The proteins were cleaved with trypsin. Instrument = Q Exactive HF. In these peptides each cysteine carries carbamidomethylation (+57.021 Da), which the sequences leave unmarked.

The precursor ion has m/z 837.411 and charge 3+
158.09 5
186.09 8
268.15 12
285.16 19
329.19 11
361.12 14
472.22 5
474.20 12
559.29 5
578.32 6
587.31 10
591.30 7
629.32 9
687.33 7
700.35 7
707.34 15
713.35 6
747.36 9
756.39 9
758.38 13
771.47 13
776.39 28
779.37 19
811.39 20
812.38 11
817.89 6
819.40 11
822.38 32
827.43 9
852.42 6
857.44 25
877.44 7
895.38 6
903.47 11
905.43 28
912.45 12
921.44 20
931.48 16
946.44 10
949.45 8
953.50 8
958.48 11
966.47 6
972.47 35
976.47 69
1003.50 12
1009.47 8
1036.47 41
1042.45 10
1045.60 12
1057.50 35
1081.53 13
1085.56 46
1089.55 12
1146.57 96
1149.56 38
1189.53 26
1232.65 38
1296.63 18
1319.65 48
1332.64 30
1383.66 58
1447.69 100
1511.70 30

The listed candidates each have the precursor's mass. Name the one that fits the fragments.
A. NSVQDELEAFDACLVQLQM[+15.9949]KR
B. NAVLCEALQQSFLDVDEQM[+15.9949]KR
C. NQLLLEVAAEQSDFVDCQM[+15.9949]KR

B, sequence NAVLCEALQQSFLDVDEQM[+15.9949]KR.

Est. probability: 99%
Labelled peaks:
158.09	a2
186.09	b2
285.16	b3
361.12	CEA internal
474.20	LCEA internal
578.32	y4
707.34	y5
747.36	y12-H2O++
758.38	y6-CH4SO
811.39	y13-H2O++
822.38	y6
857.44	y7-CH4SO
912.45	y15++
921.44	y7
972.47	y8-CH4SO
1036.47	y8
1085.56	y9-CH4SO
1149.56	y9
1296.63	y10
1319.65	y11-CH4SO
1383.66	y11
1511.70	y12
Probably mixed in: LIDWGLAEFYHPGR, 2+, precursor 837.43. Ions: y3 329.19, y5 629.32, y6 776.39, y7 905.43, y8 976.47, y9 1089.55, y10 1146.57, y11 1332.64, y12 1447.69